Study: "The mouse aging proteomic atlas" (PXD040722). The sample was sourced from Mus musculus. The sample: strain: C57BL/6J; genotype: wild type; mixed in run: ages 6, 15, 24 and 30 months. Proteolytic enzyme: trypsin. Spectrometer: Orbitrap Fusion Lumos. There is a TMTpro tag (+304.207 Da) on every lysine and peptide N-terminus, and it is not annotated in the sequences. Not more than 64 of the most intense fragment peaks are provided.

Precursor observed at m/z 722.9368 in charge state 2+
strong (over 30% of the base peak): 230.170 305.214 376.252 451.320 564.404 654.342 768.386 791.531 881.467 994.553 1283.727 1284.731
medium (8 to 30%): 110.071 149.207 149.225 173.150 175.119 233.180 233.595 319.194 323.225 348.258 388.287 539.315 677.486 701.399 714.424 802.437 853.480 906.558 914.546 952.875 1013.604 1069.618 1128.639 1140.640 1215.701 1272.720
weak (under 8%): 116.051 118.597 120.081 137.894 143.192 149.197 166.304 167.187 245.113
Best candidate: AYDNILK
Reliability: uncertain, 55%
Runners-up: YADNILK, outside chance, 20%; something else, outside chance, 25%
The peaks leave doubt about the order of one residue pair.
Peaks accounted for for the first candidate: y1+ 451.320, y2+ 564.404, y3+ 677.486, y4+ 791.531, y5+ 906.558, y6+ 1069.618, b1+ 376.252, b2+ 539.315, b3+ 654.342, b4+ 768.386, b5+ 881.467, b6+ 994.553, a1+ 348.258, a5+ 853.480, prec-NH3++ 714.424, intact tag 305.214